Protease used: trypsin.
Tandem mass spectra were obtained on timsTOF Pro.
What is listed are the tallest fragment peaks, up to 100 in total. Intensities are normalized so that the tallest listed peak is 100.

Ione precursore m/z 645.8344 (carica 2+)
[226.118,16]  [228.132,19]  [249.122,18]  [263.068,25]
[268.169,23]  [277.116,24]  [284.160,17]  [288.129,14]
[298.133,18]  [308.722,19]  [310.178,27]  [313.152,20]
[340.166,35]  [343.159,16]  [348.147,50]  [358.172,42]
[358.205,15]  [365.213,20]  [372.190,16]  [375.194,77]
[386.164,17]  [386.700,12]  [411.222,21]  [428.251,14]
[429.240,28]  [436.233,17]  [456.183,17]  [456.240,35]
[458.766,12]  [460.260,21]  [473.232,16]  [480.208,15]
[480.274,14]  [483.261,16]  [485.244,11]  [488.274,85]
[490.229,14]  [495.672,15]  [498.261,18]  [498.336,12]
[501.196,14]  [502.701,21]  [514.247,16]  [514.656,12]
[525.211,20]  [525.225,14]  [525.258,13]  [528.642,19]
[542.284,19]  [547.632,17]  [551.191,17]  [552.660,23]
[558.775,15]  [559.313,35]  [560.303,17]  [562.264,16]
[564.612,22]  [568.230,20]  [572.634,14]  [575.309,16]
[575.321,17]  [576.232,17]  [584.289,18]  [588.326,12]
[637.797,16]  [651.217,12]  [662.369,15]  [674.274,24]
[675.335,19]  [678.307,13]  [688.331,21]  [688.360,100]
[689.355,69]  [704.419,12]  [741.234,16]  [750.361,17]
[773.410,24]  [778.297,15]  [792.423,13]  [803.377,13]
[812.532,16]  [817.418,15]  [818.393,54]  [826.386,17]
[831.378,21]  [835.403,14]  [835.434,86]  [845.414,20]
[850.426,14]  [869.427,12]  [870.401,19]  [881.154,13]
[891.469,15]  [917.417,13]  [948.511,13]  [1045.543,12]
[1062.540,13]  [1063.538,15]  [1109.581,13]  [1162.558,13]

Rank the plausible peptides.
LDNLFEALNNK 99%

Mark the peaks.
343.16 b3; 358.17 y3-NH3; 375.19 y3; 456.24 b4; 488.27 y4; 542.28 y5-NH3; 559.31 y5; 688.36 y6; 803.38 b7; 817.42 y7-H2O; 818.39 y7-NH3; 835.43 y7; 948.51 y8; 1045.54 y9-NH3; 1062.54 y9; 1063.54 y9+i